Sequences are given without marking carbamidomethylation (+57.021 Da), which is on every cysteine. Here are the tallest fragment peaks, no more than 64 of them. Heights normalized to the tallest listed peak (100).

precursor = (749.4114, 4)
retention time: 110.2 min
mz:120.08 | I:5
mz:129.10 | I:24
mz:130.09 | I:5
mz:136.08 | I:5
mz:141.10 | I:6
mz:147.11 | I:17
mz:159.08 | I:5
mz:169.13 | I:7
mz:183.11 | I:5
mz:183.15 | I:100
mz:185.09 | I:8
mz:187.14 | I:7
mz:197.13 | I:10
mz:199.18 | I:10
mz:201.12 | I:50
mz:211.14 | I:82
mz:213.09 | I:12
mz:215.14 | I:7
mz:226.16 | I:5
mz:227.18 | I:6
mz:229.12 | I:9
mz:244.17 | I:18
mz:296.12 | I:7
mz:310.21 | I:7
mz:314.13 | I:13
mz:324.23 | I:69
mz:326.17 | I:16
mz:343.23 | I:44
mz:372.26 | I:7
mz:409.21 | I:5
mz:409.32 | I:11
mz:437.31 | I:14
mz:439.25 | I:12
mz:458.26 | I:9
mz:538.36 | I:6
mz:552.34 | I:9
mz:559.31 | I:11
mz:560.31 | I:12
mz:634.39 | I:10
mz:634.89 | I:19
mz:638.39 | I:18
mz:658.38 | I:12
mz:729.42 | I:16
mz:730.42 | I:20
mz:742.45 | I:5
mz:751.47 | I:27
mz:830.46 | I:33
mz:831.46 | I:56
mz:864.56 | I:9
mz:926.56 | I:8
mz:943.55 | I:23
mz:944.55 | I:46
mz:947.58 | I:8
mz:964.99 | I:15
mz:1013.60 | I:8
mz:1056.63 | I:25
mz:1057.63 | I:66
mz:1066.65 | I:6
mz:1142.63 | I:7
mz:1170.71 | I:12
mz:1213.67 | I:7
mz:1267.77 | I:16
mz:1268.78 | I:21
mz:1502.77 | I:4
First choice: KLDAPILLTTPDTLSSDAESAIEQLKPK, probability 0.90
Precursor error: -0.3 ppm
Observed mass: 2993.616 Da
Order not shown by the fragments: K1-I6, P11-L14, S15-D17, A18-E19, S20-I22, E23-L25
Ions assigned: y1-H2O (129.10) | y1-NH3 (130.09) | y1 (147.11) | y2-H2O (226.16) | y2 (244.17) | y3 (372.26) | b6 (638.39) | y6 (742.45) | b7 (751.47) | b8 (864.56) | b9-H2O (947.58) | y18^2 (964.99) | y9 (1013.60) | b10 (1066.65) | y11 (1213.67) | y14 (1502.77)

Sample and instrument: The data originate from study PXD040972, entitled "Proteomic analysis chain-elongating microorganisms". Experimental condition: organism: Clostridium kluyveri-dominated enrichment culture; material: cell pellet; medium: mineral medium. Protease: trypsin. Fragmentation by HCD; spectra measured on Q Exactive.